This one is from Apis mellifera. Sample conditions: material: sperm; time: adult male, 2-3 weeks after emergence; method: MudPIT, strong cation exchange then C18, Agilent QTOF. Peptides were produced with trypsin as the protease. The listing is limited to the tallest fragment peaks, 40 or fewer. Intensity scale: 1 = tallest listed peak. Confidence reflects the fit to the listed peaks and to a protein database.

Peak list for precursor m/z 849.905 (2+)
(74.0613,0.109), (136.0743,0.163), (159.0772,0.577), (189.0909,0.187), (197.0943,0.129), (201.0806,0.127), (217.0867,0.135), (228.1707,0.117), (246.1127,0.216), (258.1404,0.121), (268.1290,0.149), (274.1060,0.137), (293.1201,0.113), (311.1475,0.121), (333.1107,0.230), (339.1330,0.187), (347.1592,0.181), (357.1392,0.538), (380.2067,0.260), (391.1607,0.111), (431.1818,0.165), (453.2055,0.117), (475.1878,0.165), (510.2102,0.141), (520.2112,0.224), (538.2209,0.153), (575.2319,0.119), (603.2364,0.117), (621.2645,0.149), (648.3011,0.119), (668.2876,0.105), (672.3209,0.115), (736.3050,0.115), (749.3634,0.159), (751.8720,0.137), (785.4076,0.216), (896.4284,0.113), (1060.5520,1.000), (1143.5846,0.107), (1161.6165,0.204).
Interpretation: TGSEYTPLTGTSIDEK
Conf.: 90%
Modifications: none
Formula: C72H115N17O30
Matched intensity: 60%
Bond coverage: 6 of 15
Species: Apis mellifera
Observed mass: 1697.795 Da
Cleavage: one end was not made by the enzyme
Order not fixed by the main ion series: T1-G2, E4-Y5, L8-T9, G10-K16
What each peak is: 74.0613 [a1]; 136.0743 [Y immonium]; 159.0772 [b2]; 189.0909 [int. TS]; 217.0867 [int. SE]; 246.1127 [b3]; 258.1404 [y2-18]; 274.1060 [int. GSE]; 293.1201 [int. EY]; 347.1592 [int. TGTS]; 357.1392 [b4-18]; 520.2112 [b5-18]; 538.2209 [b5]; 621.2645 [b6-18]; 736.3050 [b7]; 749.3634 [y7]; 1060.5520 [y10]; 1143.5846 [y11-18]; 1161.6165 [y11]